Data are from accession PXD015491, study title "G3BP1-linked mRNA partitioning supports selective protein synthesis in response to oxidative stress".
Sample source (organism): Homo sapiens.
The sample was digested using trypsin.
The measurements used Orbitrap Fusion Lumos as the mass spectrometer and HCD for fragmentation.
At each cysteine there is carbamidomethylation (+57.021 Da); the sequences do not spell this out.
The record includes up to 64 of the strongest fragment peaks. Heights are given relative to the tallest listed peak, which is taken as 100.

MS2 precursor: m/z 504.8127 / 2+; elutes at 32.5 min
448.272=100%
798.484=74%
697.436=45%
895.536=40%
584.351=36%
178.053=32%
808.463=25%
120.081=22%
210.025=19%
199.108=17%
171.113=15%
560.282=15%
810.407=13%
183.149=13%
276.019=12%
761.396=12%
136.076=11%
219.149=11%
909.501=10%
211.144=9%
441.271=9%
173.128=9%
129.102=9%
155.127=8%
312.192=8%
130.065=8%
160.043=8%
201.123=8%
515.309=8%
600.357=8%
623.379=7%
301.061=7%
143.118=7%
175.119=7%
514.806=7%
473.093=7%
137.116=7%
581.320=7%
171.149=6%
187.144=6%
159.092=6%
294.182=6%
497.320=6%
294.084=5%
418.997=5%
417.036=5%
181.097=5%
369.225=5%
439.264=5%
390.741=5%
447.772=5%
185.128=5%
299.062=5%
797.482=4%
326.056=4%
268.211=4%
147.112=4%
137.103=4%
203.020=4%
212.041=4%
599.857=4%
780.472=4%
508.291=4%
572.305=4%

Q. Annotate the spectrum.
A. 155.127 y1 +K(+8.01), 268.211 y2 +L, 497.320 y4 +TQ, 584.351 y5 +S, 697.436 y6 +I, 798.484 y7 +T, 895.536 y8 +P, 448.272 y8^2+, 211.144 b2 +IP, 312.192 b3 +T, 137.116 y1-H2O, 780.472 y7-H2O, 390.741 y7-H2O^2+, 439.264 y8-H2O^2+, 294.182 b3-H2O, 183.149 a2, 171.113 int(PT-CO), 173.128 int(IS-CO), 181.097 int(PT-H2O), 199.108 int(PT), 201.123 int(IS)

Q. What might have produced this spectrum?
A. IPTISTQLK(+8.01)
Est. probability: 99%

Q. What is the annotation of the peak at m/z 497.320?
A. It is y4 at m/z 497.320: the last 4 residues (TQLK), charge 1+.

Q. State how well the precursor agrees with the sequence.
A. Error in ppm: +0.2 (calculated m/z 504.8126).

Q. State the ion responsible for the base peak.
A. The peak at m/z 448.272 is assigned to y8^2+, which represents the last 8 residues (PTISTQLK), charge 2+.

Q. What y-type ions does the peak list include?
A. y1, y2, y4, y5, y6, y7 and y8.